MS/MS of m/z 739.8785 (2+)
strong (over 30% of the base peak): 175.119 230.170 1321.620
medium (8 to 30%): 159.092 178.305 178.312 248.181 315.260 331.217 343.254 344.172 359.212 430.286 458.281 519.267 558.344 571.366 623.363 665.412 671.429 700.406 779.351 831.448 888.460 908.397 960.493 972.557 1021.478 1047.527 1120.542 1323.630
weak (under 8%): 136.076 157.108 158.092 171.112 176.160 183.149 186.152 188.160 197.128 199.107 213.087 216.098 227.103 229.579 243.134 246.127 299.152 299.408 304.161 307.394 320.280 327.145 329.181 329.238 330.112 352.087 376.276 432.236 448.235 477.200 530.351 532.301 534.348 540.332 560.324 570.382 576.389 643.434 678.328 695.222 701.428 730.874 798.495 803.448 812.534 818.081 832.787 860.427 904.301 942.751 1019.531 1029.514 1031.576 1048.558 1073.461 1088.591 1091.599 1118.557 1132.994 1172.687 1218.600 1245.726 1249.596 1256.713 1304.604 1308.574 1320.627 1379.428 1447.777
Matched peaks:
| m/z | ion |
|---|---|
| 175.119 | y1+ +R |
| 432.236 | y3+ +AW |
| 519.267 | y4+ +S |
| 779.351 | y6+ +ME |
| 908.397 | y7+ +E |
| 1021.478 | y8+ +L |
| 1120.542 | y9+ +V |
| 359.212 | b1+ +(+229.16)-E |
| 458.281 | b2+ +V |
| 571.366 | b3+ +L |
| 700.406 | b4+ +E |
| 831.448 | b5+ +M |
| 960.493 | b6+ +E |
| 1047.527 | b7+ +S |
| 1118.557 | b8+ +A |
| 157.108 | y1-H2O+ |
| 158.092 | y1-NH3+ |
| 344.172 | y2-NH3+ |
| 1029.514 | b7-H2O+ |
| 331.217 | a1+ |
| 430.286 | a2+ |
| 803.448 | a5+ |
| 1019.531 | a7+ |
| 730.874 | p-H2O++ |
| 159.092 | imm(W) |
| 230.170 | tag ion |
What it could be:
- (+229.16)-EVLEMESAWR	99%
PTMs: a TMT 6/10/11-plex tag on the N-terminus; Chemical formula: C62[13C]4H104N15[15N]O20S; Monoisotopic mass: 1477.7438 Da; Error: -0.9 ppm; Share of listed intensity explained: 47%; Backbone bonds with an ion: 9 of 9; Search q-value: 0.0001; Protein's organism: Mus musculus; Measured neutral mass: 1477.742 Da; Stretches of unproven order: none

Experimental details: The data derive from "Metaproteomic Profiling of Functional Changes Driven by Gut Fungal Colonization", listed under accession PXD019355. Sample origin: Mus musculus. Sample conditions: material: jejunal tissue. Cleavage enzyme: trypsin. MS instrument: Orbitrap Fusion Lumos | fragmentation: HCD.